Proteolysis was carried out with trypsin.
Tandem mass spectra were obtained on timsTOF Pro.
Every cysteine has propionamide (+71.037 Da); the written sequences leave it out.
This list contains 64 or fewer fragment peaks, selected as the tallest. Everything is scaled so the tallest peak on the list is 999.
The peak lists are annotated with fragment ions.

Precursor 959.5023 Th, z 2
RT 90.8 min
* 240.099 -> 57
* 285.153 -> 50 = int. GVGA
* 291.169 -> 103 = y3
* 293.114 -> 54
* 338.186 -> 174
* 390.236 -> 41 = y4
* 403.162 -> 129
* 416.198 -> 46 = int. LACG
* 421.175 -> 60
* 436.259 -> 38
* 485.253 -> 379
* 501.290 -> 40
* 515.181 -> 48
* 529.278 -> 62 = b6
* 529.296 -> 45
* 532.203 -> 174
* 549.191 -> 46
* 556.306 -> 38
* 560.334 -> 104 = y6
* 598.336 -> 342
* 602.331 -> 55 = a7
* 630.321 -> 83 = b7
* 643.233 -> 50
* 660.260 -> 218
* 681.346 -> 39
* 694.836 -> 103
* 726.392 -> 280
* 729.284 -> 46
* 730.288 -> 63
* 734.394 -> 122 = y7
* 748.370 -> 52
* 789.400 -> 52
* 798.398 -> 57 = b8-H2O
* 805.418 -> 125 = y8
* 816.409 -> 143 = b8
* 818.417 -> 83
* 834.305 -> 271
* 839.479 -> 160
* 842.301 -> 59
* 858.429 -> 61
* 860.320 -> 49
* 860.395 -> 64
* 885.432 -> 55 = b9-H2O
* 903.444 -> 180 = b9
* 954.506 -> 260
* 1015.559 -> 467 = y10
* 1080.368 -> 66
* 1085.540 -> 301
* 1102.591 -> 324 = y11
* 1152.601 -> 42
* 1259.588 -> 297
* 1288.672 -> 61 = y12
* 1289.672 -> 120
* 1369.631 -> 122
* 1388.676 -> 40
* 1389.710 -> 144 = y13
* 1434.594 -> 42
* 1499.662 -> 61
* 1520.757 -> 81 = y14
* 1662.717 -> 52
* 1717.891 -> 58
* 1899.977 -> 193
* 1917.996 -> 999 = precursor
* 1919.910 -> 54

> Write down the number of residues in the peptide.
Number of residues: 19.

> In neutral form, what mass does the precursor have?
1916.990 Da, i.e. (m/z − 1.00728) × 2.

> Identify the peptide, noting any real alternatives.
{"IGVGAMTWSPLACGIVSGK": "almost certain, 99%"}

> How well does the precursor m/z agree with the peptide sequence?
Computed m/z 959.4999, giving +2.5 ppm error.

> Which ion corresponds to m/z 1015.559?
m/z 1015.559: y10, the last 10 residues (PLACGIVSGK), charge 1+.

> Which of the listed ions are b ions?
b6, b7, b8 and b9.